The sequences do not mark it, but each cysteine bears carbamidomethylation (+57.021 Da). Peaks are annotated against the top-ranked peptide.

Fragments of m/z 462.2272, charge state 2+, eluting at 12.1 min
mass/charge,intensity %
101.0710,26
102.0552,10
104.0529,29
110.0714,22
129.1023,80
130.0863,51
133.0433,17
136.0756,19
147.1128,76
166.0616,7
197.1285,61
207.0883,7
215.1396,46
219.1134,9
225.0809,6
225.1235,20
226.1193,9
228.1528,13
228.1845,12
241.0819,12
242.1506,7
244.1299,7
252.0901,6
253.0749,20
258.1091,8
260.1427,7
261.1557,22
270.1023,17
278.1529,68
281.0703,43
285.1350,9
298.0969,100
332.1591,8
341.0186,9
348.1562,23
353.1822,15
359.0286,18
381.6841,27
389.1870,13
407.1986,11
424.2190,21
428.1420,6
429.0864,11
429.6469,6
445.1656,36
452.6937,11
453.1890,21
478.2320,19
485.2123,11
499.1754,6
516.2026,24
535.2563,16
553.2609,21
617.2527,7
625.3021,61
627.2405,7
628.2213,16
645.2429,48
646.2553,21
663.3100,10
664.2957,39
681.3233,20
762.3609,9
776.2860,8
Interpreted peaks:
147.1128 → y1
261.1557 → y2
424.2190 → y3
553.2609 → y4
681.3233 → y5
129.1023 → y1-H2O
130.0863 → y1-NH3
244.1299 → y2-NH3
535.2563 → y4-H2O
664.2957 → y5-NH3
332.1591 → y5-H2O++
225.1235 → b2-H2O
353.1822 → b3-H2O
102.0552 → a1
215.1396 → a2
101.0710 → immonium Q
136.0756 → immonium Y
Best candidate: ELQEYNK
Confidence: secure
Mods: none
Theoretical neutral mass: 922.4396 Da
Mass error: +0.3 ppm
Intensity explained: 35%
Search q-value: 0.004
Protein's organism: Equus caballus
Observed mass: 922.440 Da
Residues the ladder does not order: E1-L2

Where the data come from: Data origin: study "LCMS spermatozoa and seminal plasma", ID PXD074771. The sample material stems from Equus caballus. Peptides were produced with trypsin as the protease. Instrument = Q Exactive HF; fragmentation = HCD.